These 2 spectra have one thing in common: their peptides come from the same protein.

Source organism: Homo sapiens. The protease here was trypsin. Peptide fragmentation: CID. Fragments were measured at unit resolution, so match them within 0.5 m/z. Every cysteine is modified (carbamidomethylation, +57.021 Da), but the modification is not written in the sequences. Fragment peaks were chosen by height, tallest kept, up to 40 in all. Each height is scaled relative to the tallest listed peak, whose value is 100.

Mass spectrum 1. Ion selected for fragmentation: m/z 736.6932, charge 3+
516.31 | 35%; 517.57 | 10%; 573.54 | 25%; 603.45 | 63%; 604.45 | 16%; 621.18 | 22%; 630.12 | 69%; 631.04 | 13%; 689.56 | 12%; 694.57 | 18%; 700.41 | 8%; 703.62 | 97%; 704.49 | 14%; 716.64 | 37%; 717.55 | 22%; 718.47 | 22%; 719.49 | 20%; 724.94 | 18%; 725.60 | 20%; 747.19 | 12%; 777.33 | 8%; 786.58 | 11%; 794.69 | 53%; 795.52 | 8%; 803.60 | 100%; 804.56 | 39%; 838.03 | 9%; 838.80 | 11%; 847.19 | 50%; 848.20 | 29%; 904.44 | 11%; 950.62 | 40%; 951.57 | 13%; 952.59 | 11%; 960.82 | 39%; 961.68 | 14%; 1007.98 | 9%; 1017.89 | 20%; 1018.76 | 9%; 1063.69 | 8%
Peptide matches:
1. GHQDKDTTFDLFSISNINR [very high, 99%]
Peaks accounted for:
516.31: y(4)
573.54: b(10)^2
603.45: y(5)
604.45: y(5) 13C
630.12: b(11)^2
694.57: b(12)-18^2
703.62: b(12)^2
716.64: y(6)
717.55: y(6) 13C
747.19: b(13)^2
786.58: y(7)-17
794.69: b(14)-18^2
803.60: y(7) or b(14)^2
838.03: b(15)-18^2
847.19: b(15)^2
950.62: y(8)
951.57: y(8) 13C
960.82: b(17)^2
1007.98: y(17)^2
1017.89: b(18)^2
1063.69: y(9)

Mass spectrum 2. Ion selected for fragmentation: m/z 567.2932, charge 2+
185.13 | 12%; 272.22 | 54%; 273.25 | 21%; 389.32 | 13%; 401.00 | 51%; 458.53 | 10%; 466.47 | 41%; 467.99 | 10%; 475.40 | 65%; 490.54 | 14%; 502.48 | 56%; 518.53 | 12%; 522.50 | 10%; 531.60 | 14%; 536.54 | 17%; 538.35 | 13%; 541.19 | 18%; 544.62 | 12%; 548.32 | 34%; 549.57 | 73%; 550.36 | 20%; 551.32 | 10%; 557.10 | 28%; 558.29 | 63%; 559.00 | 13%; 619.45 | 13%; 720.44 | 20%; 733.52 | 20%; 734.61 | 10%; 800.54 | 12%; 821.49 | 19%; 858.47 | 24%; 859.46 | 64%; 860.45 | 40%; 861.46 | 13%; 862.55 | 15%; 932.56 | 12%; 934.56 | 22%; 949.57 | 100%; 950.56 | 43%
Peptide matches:
1. AISENTETLR [very high, 99%]
Peaks accounted for:
185.13: b(2)
272.22: b(3)
389.32: y(3)
475.40: y(8)^2
518.53: y(4)
558.29: parent-18^2
619.45: y(5)
733.52: y(6)
734.61: y(6) 13C
862.55: y(7)
932.56: y(8)-17
949.57: y(8)
950.56: y(8) 13C

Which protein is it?
Thrombospondin-2 (THBS2, P35442).

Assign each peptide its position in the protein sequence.
GHQDKDTTFDLFSISNINR (19-37), AISENTETLR (236-245).

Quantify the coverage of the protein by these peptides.
Coverage 2% (29/1172 residues).